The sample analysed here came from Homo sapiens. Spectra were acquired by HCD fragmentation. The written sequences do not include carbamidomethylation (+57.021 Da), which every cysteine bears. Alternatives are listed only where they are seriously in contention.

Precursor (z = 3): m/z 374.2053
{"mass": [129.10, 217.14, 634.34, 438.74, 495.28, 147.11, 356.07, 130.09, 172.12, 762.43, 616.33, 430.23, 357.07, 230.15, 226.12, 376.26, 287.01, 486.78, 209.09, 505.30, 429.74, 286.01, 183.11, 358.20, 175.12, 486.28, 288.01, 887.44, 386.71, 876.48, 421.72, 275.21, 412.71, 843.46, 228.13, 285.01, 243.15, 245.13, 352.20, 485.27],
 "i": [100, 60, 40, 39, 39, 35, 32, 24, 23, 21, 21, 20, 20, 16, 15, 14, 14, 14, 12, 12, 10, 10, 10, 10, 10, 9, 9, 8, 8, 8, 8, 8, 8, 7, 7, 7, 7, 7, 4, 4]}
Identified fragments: y(1)-18 (129.10); y(1)-17 (130.09); y(1) (147.11); a(2) (217.14); internal LN (228.13); internal TK (230.15); internal NK (243.15); b(2) (245.13); y(2) (275.21); y(3) (376.26); y(7)-18^2+ (429.74); y(7)-17^2+ (430.23); y(7)^2+ (438.74); internal LNKE (485.27); y(8)-18^2+ (486.28); y(8)-17^2+ (486.78); y(8)^2+ (495.28); y(4) (505.30); y(5)-18 (616.33); y(5) (634.34); y(6) (762.43); y(7) (876.48)
Peptide candidates:
* MLNKEETKK (99%)
PTMs: none; Monoisotopic mass: 1119.5958 Da; Precursor mass error: -1.5 ppm; Explained intensity: 71%; Cleavages seen: 8 of 8; Species: Homo sapiens; Order not fixed by the main ion series: none